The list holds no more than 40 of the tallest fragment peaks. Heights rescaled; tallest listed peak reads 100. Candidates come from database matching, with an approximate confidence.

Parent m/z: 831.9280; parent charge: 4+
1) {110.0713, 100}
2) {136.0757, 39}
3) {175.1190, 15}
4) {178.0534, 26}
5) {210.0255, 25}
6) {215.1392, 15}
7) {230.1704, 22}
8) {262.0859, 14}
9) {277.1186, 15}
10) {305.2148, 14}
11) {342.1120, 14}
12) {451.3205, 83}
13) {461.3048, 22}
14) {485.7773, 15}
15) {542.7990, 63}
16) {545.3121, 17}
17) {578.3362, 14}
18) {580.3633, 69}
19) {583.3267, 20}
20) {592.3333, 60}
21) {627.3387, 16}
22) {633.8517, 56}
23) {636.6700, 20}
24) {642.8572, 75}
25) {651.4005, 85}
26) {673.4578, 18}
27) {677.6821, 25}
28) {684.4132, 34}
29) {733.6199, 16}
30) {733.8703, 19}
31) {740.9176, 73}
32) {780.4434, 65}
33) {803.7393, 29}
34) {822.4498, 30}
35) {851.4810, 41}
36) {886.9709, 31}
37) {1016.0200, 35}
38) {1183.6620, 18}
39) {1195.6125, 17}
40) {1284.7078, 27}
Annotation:
- 451.3205: y1
- 580.3633: y2
- 651.4005: y3
- 780.4434: y4
- 851.4810: y5
- 1195.6125: y8
- 673.4578: b4
- 485.7773: b6++
- 542.7990: b7++
- 1183.6620: b8
- 592.3333: b8++
- 1284.7078: b9
- 642.8572: b9++
- 740.9176: b11++
- 822.4498: b12++
- 886.9709: b13++
- 1016.0200: b16++
- 583.3267: b8-H2O++
- 633.8517: b9-H2O++
- 110.0713: imm. H
- 136.0757: imm. Y
- 305.2148: tag ion
Peptide matches:
1. (tmtpro)-AIALC(cam)HNVTPVYESNGVTDQAEAEK(tmtpro) | fairly confident, 90%
PTMs: a TMTpro tag on the N-terminus, carbamidomethylation on C5 and a TMTpro tag on K25
Chemical formula: C131[13C]14H232N34[15N]4O48S
Error: -3.7 ppm
Explained intensity: 74%
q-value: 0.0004
Source protein: Probable phospholipid-transporting ATPase IIA (Atp9a, O70228)
Protein positions: 462-486
Taxon: Mus musculus
Observed mass: 3323.683 Da

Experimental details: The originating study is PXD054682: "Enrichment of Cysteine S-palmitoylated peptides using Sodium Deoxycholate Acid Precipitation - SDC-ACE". The study covers Acyrthosiphon pisum and Mus musculus. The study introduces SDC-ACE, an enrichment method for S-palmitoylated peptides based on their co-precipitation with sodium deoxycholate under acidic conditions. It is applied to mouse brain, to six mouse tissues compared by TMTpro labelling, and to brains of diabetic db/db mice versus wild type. Sample details: material: tissue membrane protein fraction (pooled TMT mix of six tissues); tmt channels: kidney, heart, brain, liver, brown adipose tissue, white adipose tissue (2 replicates each), tissue mixture; extract: SDC-ACE enriched de-palmitoylated peptides; method: TMTpro labelling, high pH RP fractionation, Orbitrap Exploris 480, HCD; fraction: high pH fraction 04. The peptides come from proteins digested with trypsin. Ions fragmented via HCD.